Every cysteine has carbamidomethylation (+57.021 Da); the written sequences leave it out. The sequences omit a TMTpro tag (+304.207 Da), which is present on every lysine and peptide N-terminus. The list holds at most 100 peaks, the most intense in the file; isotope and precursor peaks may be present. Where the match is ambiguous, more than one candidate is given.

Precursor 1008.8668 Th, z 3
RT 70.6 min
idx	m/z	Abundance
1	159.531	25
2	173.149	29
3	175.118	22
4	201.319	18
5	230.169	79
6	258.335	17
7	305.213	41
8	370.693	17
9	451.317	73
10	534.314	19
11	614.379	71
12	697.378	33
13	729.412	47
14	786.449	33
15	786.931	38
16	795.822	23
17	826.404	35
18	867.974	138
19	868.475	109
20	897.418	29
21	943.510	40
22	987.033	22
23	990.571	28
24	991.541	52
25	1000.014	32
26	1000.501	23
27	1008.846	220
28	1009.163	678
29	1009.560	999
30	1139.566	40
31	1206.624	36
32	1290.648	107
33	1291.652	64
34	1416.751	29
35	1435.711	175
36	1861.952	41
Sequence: ASAYEALEKYPMAYVDYK (confident, 99%)
Chemical formula: C122[13C]21H217N23[15N]6O39S; Monoisotopic mass: 3023.6136 Da; Error: -11.6 ppm; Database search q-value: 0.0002; Protein: Mitochondrial import receptor subunit TOM34 (TOMM34, Q15785); Position in protein: 92-109
Annotated peaks: [(451.317, "y1"), (614.379, "y2"), (729.412, "y3"), (991.541, "y5"), (1290.648, "y8"), (943.510, "y10(2+)"), (534.314, "b3"), (697.378, "b4"), (826.404, "b5"), (1139.566, "b8"), (786.449, "b9(2+)"), (867.974, "b10(2+)"), (1435.711, "y9-H2O"), (305.213, "intact tag"), (868.475, "b10(2+) 13C"), (1291.652, "y8 13C")]

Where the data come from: Species in the dataset: Homo sapiens and Bos taurus. Sample details: strain: Expi293; material: cell line tryptic peptides; treatment: Tris quench. Proteins were digested with trypsin. Fragment spectra were generated by HCD and measured on Orbitrap Ascend.